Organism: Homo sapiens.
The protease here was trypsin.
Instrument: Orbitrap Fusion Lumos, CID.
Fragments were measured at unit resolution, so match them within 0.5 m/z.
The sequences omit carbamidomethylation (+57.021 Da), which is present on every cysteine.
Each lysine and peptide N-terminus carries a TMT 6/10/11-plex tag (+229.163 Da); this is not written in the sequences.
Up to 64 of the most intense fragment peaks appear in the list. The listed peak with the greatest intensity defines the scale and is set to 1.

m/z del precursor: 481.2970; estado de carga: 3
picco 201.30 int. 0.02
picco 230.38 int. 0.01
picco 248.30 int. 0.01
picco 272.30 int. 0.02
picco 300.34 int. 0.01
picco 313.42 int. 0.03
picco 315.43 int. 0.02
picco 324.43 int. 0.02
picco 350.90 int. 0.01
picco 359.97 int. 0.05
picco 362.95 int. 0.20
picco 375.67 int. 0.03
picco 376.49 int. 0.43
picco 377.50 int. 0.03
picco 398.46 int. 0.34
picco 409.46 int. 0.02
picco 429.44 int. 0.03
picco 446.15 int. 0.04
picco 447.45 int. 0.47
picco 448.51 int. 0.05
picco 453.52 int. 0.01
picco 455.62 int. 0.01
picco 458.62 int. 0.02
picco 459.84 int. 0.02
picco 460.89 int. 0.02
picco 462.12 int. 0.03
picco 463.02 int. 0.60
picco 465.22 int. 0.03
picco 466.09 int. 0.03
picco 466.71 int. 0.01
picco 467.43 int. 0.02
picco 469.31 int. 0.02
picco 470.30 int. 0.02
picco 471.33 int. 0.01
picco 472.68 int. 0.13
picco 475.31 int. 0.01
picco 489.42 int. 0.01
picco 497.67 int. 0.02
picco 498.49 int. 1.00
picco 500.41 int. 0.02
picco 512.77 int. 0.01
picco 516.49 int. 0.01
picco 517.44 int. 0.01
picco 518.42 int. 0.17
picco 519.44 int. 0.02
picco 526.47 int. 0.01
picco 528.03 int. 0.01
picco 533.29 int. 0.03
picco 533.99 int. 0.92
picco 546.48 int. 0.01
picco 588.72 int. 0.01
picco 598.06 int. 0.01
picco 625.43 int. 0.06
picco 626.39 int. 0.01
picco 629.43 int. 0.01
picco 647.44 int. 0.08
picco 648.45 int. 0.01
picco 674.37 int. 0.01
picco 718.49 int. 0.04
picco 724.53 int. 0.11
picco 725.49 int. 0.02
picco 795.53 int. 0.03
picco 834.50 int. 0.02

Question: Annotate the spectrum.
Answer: y(1)+ at 376.49, y(2)+ at 447.45, y(3)+ at 518.42, y(4)+ at 647.44, y(5)+ at 718.49, y(5)++ at 359.97, b(4)+ at 625.43, b(5)+ at 724.53, b(5)++ at 362.95, b(6)+ at 795.53, b(6)++ at 398.46, b(7)++ at 463.02, b(8)++ at 498.49, b(9)++ at 533.99, y(2)-H2O+ at 429.44, y(3)-H2O+ at 500.41, y(1)+ 13C at 377.50, y(2)+ 13C at 448.51, y(3)+ 13C at 519.44, b(4)+ 13C at 626.39, y(4)+ 13C at 648.45, b(5)+ 13C at 725.49

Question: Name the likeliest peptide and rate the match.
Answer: APQVVAEAAK, very strong

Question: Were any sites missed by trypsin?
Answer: Count: 0.